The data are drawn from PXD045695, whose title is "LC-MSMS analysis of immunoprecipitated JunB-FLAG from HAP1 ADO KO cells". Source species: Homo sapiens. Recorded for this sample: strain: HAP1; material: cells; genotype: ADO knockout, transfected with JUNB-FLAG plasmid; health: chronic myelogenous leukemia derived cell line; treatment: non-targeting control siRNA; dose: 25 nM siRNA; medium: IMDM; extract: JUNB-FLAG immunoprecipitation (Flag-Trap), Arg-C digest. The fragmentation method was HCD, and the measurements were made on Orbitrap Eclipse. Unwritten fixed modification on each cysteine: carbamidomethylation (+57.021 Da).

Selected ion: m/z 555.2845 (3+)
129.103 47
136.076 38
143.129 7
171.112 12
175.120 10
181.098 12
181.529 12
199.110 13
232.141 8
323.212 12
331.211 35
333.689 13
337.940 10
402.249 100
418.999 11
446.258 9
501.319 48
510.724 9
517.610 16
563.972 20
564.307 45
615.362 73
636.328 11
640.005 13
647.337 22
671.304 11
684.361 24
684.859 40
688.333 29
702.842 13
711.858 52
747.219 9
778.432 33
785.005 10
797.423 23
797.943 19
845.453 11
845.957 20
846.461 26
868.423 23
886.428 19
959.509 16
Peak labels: 175.120 y1 +R, 232.141 y2 +G, 331.211 y3 +V, 402.249 y4 +A, 501.319 y5 +V, 615.362 y6 +N, 778.432 y7 +Y, 688.333 b7, 886.428 b9 +PT, 959.509 y9-NH3, 671.304 b7-NH3, 868.423 b9-H2O, 171.112 internal VA, 181.098 internal PT-H2O, 199.110 internal PT, 136.076 immonium Y
Ranking:
1. TKSQGGEPTYNVAVGR (confidence 98%)
PTMs: none
Molecular formula: C70H114N22O25
Calculated mass: 1662.8325 Da
Precursor mass error: -0.5 ppm
Share of listed intensity explained: 49%
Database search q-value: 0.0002
From protein: Profilin-2 (PFN2, P35080)
Residues: 90-105